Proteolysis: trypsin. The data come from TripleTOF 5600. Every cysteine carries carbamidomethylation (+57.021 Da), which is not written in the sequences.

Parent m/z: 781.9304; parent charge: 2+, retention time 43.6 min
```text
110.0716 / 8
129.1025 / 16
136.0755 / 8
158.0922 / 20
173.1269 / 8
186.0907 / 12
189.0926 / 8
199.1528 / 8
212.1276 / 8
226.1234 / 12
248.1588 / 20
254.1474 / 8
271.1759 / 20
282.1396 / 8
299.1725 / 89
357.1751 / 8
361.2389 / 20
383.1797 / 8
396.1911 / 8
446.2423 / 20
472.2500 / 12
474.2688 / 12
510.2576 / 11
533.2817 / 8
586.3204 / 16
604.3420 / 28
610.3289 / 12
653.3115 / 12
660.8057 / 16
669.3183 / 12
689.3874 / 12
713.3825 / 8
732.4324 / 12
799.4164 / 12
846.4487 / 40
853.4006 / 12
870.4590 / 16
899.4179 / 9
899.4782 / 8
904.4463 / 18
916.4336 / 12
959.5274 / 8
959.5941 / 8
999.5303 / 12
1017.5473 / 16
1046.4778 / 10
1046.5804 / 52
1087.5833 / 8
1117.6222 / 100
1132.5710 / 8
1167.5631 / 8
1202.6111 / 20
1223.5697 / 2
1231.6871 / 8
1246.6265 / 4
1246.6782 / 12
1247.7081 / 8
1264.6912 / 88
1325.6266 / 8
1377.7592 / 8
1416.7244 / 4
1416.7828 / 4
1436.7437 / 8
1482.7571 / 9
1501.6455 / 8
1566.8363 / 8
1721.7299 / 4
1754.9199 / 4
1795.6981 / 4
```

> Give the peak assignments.
y1-H2O (129.1025); a2 (158.0922); b2 (186.0907); y2 (248.1588); a3 (271.1759); b3-NH3 (282.1396); b3 (299.1725); int GADI (357.1751); y3 (361.2389); b4 (446.2423); y6-H2O (586.3204); y6 (604.3420); y13²⁺ (689.3874); y7 (732.4324); b9 (959.5274); b10-NH3 (999.5303); y10 (1046.5804); b11 (1087.5833); y11 (1117.6222); b12 (1202.6111); y12-H2O (1246.6782); y12 (1264.6912); y13 (1377.7592); b14 (1416.7244)

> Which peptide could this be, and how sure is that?
1. NALFASLNKGADITK (0.99)

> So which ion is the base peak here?
At m/z 1117.6222: y11, corresponding to the last 11 residues (ASLNKGADITK), charge 1+.

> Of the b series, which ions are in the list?
b2, b3, b4, b9, b11, b12 and b14.

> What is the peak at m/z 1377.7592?
The ion y13 gives the peak at m/z 1377.7592; it corresponds to the last 13 residues (LFASLNKGADITK), charge 1+.